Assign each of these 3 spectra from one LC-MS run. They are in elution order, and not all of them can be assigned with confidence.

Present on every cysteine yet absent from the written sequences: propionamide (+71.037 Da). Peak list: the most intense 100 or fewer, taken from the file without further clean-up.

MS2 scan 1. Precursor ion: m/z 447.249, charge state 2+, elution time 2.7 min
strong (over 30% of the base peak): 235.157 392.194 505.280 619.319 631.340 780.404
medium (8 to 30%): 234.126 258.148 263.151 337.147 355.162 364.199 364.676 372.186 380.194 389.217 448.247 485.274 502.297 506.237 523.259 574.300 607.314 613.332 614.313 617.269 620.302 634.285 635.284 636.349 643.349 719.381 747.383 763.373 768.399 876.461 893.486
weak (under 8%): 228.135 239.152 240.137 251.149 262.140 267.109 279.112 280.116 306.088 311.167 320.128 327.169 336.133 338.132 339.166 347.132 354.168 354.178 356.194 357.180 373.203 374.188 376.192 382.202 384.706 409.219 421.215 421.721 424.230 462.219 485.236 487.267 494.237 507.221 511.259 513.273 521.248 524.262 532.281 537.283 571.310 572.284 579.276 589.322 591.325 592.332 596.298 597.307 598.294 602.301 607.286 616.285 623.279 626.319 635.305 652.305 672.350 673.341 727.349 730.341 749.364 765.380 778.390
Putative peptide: no peptide assigned

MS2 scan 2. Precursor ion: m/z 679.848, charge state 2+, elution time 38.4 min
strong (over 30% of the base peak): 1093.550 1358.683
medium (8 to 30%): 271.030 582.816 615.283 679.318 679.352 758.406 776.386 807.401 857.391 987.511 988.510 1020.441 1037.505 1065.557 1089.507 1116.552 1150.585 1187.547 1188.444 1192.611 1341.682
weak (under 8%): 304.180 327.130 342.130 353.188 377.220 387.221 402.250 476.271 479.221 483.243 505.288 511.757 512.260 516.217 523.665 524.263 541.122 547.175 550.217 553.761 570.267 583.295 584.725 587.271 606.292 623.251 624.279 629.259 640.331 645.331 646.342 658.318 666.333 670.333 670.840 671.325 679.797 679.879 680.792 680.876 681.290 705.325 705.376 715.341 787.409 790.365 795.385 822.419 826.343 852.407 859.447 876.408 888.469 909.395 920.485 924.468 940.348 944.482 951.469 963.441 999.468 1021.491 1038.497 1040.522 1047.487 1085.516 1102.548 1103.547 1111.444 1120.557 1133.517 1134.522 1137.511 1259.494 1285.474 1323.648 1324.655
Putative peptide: none found

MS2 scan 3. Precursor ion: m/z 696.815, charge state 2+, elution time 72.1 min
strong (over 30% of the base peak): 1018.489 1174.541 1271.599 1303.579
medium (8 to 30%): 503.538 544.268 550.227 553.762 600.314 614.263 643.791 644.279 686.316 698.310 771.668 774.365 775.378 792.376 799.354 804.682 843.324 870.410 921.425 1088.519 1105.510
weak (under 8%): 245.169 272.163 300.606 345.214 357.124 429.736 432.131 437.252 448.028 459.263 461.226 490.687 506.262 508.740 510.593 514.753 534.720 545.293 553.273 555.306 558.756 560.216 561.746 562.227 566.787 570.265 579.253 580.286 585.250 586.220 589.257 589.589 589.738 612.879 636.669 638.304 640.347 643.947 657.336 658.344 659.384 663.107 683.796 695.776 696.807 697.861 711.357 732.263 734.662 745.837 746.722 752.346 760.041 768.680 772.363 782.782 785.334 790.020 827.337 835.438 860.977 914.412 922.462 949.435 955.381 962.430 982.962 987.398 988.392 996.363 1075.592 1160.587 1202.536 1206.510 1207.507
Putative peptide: unknown

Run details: Organism: Homo sapiens. The protease used was trypsin. Mass spectrometer used: timsTOF Pro.